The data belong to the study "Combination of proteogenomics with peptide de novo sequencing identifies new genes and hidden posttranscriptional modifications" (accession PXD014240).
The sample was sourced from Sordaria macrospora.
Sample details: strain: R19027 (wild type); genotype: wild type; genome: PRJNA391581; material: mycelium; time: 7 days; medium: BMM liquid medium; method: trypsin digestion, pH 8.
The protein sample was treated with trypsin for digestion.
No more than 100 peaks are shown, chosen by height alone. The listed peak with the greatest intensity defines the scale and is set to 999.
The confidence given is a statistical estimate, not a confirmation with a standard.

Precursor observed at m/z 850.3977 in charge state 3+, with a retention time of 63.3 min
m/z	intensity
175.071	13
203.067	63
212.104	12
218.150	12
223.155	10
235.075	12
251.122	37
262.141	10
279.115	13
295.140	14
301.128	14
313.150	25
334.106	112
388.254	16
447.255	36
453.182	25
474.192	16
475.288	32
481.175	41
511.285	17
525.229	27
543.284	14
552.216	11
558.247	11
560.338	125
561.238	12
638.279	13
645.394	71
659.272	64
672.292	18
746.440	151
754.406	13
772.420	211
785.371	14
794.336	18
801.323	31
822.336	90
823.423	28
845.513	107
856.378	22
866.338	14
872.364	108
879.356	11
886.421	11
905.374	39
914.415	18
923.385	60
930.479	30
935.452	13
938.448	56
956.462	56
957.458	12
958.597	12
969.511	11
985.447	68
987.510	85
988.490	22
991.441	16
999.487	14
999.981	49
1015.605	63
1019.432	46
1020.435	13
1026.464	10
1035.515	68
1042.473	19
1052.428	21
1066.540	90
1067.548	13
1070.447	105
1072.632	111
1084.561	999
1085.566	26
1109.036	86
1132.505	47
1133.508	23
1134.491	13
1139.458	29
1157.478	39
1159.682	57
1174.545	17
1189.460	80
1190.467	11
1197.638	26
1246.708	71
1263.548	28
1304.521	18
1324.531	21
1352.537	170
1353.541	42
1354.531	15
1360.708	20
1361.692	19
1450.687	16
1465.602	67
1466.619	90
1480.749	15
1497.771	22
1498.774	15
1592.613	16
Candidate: SDMFAENAWHYIPGGTPDLGKDK
Est. probability: 99%
Chemical formula: C114H165N29O36S
Calculated monoisotopic mass: 2548.1693 Da
Intensity explained: 52%
Bond coverage: 15 of 22
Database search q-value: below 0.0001
Precursor neutral mass: 2548.171 Da
Residues the ladder does not order: S1-D2, E6-A8, G15-T16, P17-D18, G20-K21, D22-K23
Identified fragments: y2 262.141 | y4 447.255 | y5 560.338 | y7 772.420 | y9 930.479 | y10 987.510 | y11 1084.561 | y12 1197.638 | y13 1360.708 | y14 1497.771 | y18^2 999.487 | b2 203.067 | b3 334.106 | b4 481.175 | b5 552.216 | b8 866.338 | b9 1052.428 | b10 1189.460 | b11 1352.537 | b12 1465.602 | y7-18 754.406 | y10-18 969.511 | y11-18 1066.540 | y14-17 1480.749 | a2 175.071 | a4 453.182 | int(PGG) 212.104 | int(MF-28) 251.122 | int(MF) 279.115 | int(HY) 301.128 | int(PGGT) 313.150 | int(PDLGK) 511.285 | int(PGGTPD) 525.229 | int(AWHY) 558.247 | y11-18+i 1067.548 | y11+i 1085.566 | b10+i 1190.467 | b11+i 1353.541 | y14+i 1498.774
Probable second peptide in the scan: RSDDGQYTFSM[+15.9949]SSGGLVTGLSGLAK, 3+, precursor 850.74. Ions: y2 218.150 | y4 388.254 | b4 474.192 | y5 475.288 | y7 645.394 | b6 659.272 | y8 746.440 | b7 822.336 | y9 845.513 | b8 923.385 | y10 958.597 | b9 1070.447 | y12 1072.632 | b10 1157.478 | b11 1304.521